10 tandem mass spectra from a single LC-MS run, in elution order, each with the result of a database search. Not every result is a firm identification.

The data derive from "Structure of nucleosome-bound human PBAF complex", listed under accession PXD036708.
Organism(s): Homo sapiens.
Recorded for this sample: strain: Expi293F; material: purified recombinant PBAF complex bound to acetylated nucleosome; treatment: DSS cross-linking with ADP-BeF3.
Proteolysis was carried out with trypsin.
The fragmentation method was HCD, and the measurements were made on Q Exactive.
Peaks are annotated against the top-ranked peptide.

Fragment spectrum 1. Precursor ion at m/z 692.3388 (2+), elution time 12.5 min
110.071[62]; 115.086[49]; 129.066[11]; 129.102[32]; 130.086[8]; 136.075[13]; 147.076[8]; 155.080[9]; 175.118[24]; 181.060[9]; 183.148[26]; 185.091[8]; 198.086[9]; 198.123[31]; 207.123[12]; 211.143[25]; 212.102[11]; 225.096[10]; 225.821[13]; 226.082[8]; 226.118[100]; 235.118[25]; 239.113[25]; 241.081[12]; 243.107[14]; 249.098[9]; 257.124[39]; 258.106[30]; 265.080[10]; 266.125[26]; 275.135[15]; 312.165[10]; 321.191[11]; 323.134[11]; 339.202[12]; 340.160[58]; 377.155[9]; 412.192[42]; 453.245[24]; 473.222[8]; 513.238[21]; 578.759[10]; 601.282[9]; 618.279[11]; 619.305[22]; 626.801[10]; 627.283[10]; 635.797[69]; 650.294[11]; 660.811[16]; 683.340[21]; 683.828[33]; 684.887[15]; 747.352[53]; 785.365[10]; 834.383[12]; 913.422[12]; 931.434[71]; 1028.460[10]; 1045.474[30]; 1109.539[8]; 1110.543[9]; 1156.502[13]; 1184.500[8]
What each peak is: 147.076 = y1 +Q | 275.135 = y2 +Q | 412.192 = y3 +H | 513.238 = y4 +T | 650.294 = y5 +H | 747.352 = y6 +P | 834.383 = y7 +S | 931.434 = y8 +P | 1045.474 = y9 +N | 635.797 = y11 2+ +PQ | 211.143 = b2 +IP | 339.202 = b3 +Q | 453.245 = b4 +N | 1109.539 = b10 | 619.305 = b11 2+ +Q | 129.066 = y1-H2O | 257.124 = y2-H2O | 258.106 = y2-NH3 | 913.422 = y8-H2O | 1028.460 = y9-NH3 | 1156.502 = y10-NH3 | 578.759 = y10-NH3 2+ | 627.283 = y11-NH3 2+ | 321.191 = b3-H2O | 183.148 = a2 | 683.340 = precursor-H2O 2+ | 683.828 = precursor-NH3 2+ | 185.091 = internal PS | 198.123 = internal PQ-CO | 207.123 = internal PH-CO | 212.102 = internal NP | 226.118 = internal PQ | 235.118 = internal PH | 239.113 = internal HT | 243.107 = internal QN | 266.125 = internal HQ | 340.160 = internal PQN | 473.222 = internal PHTH | 601.282 = internal PHTHQ | 110.071 = H immonium | 1110.543 = b10 M+1
Match: IPQNPSPHTHQQ
Confidence: 99%
Bonds covered: 11 of 11
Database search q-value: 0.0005

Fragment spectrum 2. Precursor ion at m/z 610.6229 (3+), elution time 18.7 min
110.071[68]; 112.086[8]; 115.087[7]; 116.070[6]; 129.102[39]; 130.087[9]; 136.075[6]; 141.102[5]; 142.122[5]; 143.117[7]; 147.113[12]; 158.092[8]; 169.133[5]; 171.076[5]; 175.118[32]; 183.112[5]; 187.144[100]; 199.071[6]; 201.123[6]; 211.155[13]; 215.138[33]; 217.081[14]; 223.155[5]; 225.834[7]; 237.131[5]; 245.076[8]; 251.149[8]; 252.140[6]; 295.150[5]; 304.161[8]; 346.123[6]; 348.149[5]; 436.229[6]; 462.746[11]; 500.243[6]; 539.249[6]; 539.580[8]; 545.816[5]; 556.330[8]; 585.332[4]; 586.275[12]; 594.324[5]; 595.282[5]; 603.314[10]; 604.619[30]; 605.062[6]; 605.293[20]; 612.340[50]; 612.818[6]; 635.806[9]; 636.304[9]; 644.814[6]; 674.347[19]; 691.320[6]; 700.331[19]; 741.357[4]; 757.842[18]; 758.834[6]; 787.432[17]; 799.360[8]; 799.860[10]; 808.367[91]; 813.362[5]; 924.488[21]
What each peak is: -
Match: no confident match

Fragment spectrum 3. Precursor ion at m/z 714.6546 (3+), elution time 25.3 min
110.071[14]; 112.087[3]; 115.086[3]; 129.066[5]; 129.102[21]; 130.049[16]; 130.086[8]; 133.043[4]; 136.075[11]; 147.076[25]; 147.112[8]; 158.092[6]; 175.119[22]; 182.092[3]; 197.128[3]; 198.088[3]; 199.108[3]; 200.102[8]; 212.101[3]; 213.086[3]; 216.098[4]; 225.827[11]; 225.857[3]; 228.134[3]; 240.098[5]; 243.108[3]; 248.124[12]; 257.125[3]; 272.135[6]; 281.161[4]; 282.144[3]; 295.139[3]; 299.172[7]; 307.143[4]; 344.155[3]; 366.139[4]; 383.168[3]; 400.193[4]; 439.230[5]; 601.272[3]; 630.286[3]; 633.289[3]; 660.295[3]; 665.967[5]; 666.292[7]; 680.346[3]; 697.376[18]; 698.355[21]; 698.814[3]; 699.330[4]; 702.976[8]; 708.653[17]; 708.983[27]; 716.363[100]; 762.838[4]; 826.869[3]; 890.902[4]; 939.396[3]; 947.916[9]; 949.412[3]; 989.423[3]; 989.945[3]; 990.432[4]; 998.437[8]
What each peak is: 147.076 = y1 +Q | 248.124 = y2 +T | 630.286 = b5 | 633.289 = b10 2+ | 698.814 = b11 2+ +M | 762.838 = b12 2+ +Q | 826.869 = b13 2+ +Q | 890.902 = b14 2+ +Q | 947.916 = b15 2+ +N | 998.437 = b16 2+ +T | 129.066 = y1-H2O | 130.049 = y1-NH3 | 344.155 = y3-H2O | 197.128 = b2-H2O | 939.396 = b15-NH3 2+ | 989.423 = b16-H2O 2+ | 989.945 = b16-NH3 2+ | 708.653 = precursor-H2O 3+ | 708.983 = precursor-NH3 3+ | 110.071 = H immonium | 136.075 = Y immonium
Match: ITDHYKEYSQMQQQNTQ
Confidence: 99%
Bonds covered: 8 of 16
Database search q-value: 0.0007

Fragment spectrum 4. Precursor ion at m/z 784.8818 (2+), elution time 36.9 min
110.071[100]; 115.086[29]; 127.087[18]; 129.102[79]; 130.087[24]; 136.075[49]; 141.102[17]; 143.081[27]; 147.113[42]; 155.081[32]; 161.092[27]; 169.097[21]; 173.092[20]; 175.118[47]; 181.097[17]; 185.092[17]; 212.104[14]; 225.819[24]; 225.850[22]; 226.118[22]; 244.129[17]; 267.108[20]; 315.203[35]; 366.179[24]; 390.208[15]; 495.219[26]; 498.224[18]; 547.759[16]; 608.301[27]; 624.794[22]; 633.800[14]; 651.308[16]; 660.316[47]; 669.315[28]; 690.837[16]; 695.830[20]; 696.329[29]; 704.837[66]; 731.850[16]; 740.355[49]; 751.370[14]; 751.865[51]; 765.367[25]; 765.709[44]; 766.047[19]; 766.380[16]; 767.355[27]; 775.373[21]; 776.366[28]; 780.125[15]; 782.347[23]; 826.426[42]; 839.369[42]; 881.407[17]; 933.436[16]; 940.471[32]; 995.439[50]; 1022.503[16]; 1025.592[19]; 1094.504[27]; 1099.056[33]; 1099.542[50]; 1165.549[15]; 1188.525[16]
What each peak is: 161.092 = y2 +AA | 366.179 = b3 +VEH | 495.219 = b4 +E | 608.301 = b5 +I | 881.407 = b8 +SEG | 995.439 = b9 +N | 498.224 = b9 2+ | 1094.504 = b10 +V | 547.759 = b10 2+ | 1165.549 = b11 +A | 633.800 = b12 2+ +T | 669.315 = b13 2+ +A | 704.837 = b14 2+ +A | 740.355 = b15 2+ +A | 143.081 = y2-H2O | 624.794 = b12-H2O 2+ | 660.316 = b13-H2O 2+ | 695.830 = b14-H2O 2+ | 696.329 = b14-NH3 2+ | 731.850 = b15-NH3 2+ | 776.366 = precursor-NH3 2+ | 226.118 = internal ATA-H2O | 244.129 = internal ATA | 110.071 = H immonium
Match: VEHEISEGNVATAAAA
Confidence: 99%
Bonds covered: 11 of 15
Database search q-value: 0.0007

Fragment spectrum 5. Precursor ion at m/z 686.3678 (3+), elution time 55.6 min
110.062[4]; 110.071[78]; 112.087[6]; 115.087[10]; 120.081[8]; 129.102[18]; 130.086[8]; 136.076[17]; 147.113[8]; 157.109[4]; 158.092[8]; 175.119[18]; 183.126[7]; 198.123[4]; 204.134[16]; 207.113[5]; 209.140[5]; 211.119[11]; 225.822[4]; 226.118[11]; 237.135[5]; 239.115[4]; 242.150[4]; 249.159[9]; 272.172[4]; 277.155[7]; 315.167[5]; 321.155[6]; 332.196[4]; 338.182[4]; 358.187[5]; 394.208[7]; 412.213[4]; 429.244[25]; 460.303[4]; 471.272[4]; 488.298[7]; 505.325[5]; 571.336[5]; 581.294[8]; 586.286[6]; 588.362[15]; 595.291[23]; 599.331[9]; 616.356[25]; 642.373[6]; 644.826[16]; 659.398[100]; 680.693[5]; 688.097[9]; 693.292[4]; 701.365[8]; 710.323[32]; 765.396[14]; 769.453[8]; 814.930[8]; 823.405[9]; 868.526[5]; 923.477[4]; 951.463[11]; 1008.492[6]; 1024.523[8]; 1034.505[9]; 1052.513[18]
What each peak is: 147.113 = y1 +K | 204.134 = y2 +G | 332.196 = y3 +Q | 429.244 = y4 +P | 769.453 = y7 +IQV | 868.526 = y8 +V | 710.323 = b5 | 823.405 = b6 +L | 412.213 = b6 2+ | 951.463 = b7 +Q | 1052.513 = b8 +T | 595.291 = b9 2+ +H | 644.826 = b10 2+ +V | 701.365 = b11 2+ +I | 765.396 = b12 2+ +Q | 814.930 = b13 2+ +V | 129.102 = y1-H2O | 130.086 = y1-NH3 | 315.167 = y3-NH3 | 211.119 = b2-NH3 | 693.292 = b5-NH3 | 1034.505 = b8-H2O | 586.286 = b9-H2O 2+ | 923.477 = a7 | 1024.523 = a8 | 680.693 = precursor-NH3 3+ | 198.123 = internal PQ-CO | 209.140 = internal HV-CO | 226.118 = internal PQ | 237.135 = internal HV | 239.115 = internal TH | 242.150 = internal LQ | 338.182 = internal THV | 110.071 = H immonium | 112.087 = R-NH3 immonium | 120.081 = F immonium | 136.076 = Y immonium
Match: RAYFD[Carbamidomethyl]LQTHVIQVPQGK
Confidence: 60%
Could also be: [Carbamidomethyl]-RAYFDLQTHVIQVPQGK 10%; anything else 30%

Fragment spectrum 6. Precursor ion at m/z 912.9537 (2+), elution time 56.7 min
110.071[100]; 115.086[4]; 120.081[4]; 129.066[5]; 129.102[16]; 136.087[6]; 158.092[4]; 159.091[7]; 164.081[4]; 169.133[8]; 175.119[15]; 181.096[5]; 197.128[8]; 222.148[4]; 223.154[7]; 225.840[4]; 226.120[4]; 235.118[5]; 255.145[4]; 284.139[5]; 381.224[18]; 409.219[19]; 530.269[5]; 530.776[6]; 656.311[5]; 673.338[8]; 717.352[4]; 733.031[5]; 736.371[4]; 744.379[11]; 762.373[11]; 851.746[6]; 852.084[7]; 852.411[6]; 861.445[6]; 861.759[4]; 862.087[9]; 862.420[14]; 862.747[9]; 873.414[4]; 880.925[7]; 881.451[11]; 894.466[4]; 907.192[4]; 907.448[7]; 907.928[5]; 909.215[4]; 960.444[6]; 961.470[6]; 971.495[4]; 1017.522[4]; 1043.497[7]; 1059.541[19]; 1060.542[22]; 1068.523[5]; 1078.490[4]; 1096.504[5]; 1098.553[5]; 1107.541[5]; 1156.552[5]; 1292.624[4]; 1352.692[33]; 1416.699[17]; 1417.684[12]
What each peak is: 175.119 = y1 +R | 673.338 = y5 | 744.379 = y6 +A | 873.414 = y7 +E | 960.444 = y8 +S | 1416.699 = y12 | 409.219 = b4 | 158.092 = y1-NH3 | 656.311 = y5-NH3 | 1352.692 = y12-CH4SO | 1417.684 = b13-H2O | 381.224 = a4 | 110.071 = H immonium | 159.091 = W immonium
Match: ASLHPVLM[Oxidation]SEAPWNTR
Confidence: 85%
Could also be: anything else 15%
Bonds covered: 6 of 15
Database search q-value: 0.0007

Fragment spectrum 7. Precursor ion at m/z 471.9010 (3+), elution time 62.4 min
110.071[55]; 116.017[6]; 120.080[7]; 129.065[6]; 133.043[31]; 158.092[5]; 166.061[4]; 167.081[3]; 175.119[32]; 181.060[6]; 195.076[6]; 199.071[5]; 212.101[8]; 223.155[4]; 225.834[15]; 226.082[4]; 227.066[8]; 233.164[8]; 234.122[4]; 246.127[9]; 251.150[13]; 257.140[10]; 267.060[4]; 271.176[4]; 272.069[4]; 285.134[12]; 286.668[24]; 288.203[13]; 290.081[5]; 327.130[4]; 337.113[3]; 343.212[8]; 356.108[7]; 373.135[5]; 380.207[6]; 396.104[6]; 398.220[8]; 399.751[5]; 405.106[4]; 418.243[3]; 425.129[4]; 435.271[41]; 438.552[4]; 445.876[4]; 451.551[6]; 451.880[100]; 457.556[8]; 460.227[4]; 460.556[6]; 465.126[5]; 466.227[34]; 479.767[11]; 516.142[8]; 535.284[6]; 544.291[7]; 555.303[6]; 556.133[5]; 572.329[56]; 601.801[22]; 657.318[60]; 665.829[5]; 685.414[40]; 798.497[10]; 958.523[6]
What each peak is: 175.119 = y1 +R | 288.203 = y2 +L | 435.271 = y3 +F | 572.329 = y4 +H | 286.668 = y4 2+ | 685.414 = y5 +L | 343.212 = y5 2+ | 798.497 = y6 +I | 399.751 = y6 2+ | 958.523 = y7 +C[Carbamidomethyl] | 479.767 = y7 2+ | 544.291 = y8 2+ +E | 601.801 = y9 2+ +D | 665.829 = y10 2+ +Q | 212.101 = b2 +T[Dehydrated]Q | 327.130 = b3 +D | 158.092 = y1-NH3 | 271.176 = y2-NH3 | 418.243 = y3-NH3 | 555.303 = y4-NH3 | 535.284 = y8-H2O 2+ | 657.318 = y10-NH3 2+ | 195.076 = b2-NH3 | 466.227 = precursor-NH3 3+ | 223.155 = internal LH-CO | 251.150 = internal LH | 257.140 = internal HF-CO | 272.069 = internal EC[Carbamidomethyl]-H2O | 285.134 = internal HF | 290.081 = internal EC[Carbamidomethyl] | 373.135 = internal QDE | 398.220 = internal LHF | 405.106 = internal DEC[Carbamidomethyl] | 110.071 = H immonium | 120.080 = F immonium | 133.043 = C(cam) immonium
Match: T[Dehydrated]QDEC[Carbamidomethyl]ILHFLR
Confidence: 90%
Bonds covered: 10 of 10
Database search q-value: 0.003

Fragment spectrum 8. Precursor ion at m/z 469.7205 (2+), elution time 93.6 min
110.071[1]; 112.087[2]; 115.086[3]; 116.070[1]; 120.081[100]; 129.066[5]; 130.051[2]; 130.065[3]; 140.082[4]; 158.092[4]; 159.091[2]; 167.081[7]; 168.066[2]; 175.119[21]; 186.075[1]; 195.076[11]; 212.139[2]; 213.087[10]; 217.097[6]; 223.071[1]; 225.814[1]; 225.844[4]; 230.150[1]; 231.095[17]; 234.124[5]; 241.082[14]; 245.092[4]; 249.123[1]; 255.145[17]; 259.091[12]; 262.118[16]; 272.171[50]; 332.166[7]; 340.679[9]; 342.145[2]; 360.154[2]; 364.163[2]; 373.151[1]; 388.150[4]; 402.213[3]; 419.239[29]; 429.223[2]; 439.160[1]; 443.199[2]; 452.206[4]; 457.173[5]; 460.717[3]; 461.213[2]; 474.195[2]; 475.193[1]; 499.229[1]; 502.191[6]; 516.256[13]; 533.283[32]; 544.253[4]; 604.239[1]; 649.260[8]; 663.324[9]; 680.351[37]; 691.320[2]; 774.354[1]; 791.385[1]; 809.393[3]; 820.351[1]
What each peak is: 175.119 = y1 +R | 272.171 = y2 +P | 419.239 = y3 +F | 533.283 = y4 +N | 680.351 = y5 +F | 340.679 = y5 2+ | 809.393 = y6 +E | 259.091 = b2 +EE | 158.092 = y1-NH3 | 255.145 = y2-NH3 | 402.213 = y3-NH3 | 516.256 = y4-NH3 | 663.324 = y5-NH3 | 332.166 = y5-NH3 2+ | 791.385 = y6-H2O | 241.082 = b2-H2O | 388.150 = b3-H2O | 502.191 = b4-H2O | 649.260 = b5-H2O | 231.095 = a2 | 460.717 = precursor-H2O 2+ | 461.213 = precursor-NH3 2+ | 234.124 = internal FN-CO | 262.118 = internal FN | 112.087 = R-NH3 immonium | 120.081 = F immonium
Match: EEFNFPR
Confidence: 99%
Bonds covered: 6 of 6
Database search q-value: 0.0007

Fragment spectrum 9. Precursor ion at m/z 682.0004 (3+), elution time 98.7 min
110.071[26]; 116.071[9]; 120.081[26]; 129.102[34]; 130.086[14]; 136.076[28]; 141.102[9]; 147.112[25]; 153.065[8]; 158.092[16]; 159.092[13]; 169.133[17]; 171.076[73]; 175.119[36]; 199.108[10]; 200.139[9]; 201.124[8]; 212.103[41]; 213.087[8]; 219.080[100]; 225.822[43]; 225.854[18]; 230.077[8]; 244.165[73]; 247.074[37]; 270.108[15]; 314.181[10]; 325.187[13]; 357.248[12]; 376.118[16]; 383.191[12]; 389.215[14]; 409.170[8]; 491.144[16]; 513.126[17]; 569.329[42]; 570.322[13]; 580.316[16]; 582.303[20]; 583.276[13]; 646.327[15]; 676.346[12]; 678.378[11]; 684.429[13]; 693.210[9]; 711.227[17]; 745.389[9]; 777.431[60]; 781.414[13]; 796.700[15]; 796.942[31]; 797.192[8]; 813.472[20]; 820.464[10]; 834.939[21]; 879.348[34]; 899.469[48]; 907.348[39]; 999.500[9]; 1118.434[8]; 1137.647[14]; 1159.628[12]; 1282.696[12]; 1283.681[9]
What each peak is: 147.112 = y1 +K | 244.165 = y2 +P | 357.248 = y3 +L | 684.429 = y6 +EVV | 813.472 = y7 +E | 1137.647 = y10 +PNI | 569.329 = y10 2+ | 834.939 = y15 2+ | 899.469 = y16 2+ +E | 247.074 = b2 +DM | 376.118 = b3 +E | 513.126 = b4 +D[Cation:Na] | 711.227 = b6 +PT | 907.348 = b8 +PV | 1118.434 = b10 +PN | 129.102 = y1-H2O | 130.086 = y1-NH3 | 693.210 = b6-H2O | 219.080 = a2 | 879.348 = a8 | 325.187 = internal PNI
Match: DMEDPTPVPNIEEVVLPK + a sodium ion in place of a proton (+21.982 Da) (site open)
Confidence: 90%

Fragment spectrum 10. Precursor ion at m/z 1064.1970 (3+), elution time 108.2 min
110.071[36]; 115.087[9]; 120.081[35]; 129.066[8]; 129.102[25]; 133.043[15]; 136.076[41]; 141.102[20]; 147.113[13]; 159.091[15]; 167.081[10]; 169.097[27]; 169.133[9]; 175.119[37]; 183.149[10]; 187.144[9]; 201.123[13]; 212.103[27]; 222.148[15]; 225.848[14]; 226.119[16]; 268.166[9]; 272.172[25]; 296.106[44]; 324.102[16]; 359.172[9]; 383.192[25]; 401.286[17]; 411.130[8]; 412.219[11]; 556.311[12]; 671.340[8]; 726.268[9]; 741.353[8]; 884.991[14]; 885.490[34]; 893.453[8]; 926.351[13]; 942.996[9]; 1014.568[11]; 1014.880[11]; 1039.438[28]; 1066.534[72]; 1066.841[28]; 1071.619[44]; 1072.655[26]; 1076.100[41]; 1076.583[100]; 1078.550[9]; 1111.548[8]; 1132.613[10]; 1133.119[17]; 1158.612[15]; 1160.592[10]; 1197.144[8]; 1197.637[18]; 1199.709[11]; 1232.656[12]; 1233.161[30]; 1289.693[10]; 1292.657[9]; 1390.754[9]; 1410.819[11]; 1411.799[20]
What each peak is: 175.119 = y1 +R | 401.286 = y3 +II | 1071.619 = y9 | 1199.709 = y10 +K | 1411.799 = y12 +PN[Deamidated] | 885.490 = y15 2+ +PNF | 942.996 = y16 2+ +D | 1076.583 = y19 2+ +PAV | 1133.119 = y20 2+ +I | 1197.637 = y21 2+ +E | 1233.161 = y22 2+ +A | 1289.693 = y23 2+ +L | 1390.754 = y25 2+ +DS | 324.102 = b2 +C[Carbamidomethyl]Y | 411.130 = b3 +S | 726.268 = b6 +DSL | 926.351 = b8 +AE | 1039.438 = b9 +I | 133.043 = a1 | 296.106 = a2 | 141.102 = internal PA-CO | 169.097 = internal PA | 201.123 = internal SL | 212.103 = internal PN | 268.166 = internal PAV | 359.172 = internal PNF | 383.192 = internal PAVD | 556.311 = internal PPLTF | 671.340 = internal PPLTFD | 120.081 = F immonium | 136.076 = Y immonium
Match: C[Carbamidomethyl]YSDSLAEIPAVDPNFPN[Deamidated]KPPLTFDIIR
Confidence: 80%
Could also be: C[Carbamidomethyl]YSDSLAEIPAVDPN[Deamidated]FPNKPPLTFDIIR 15%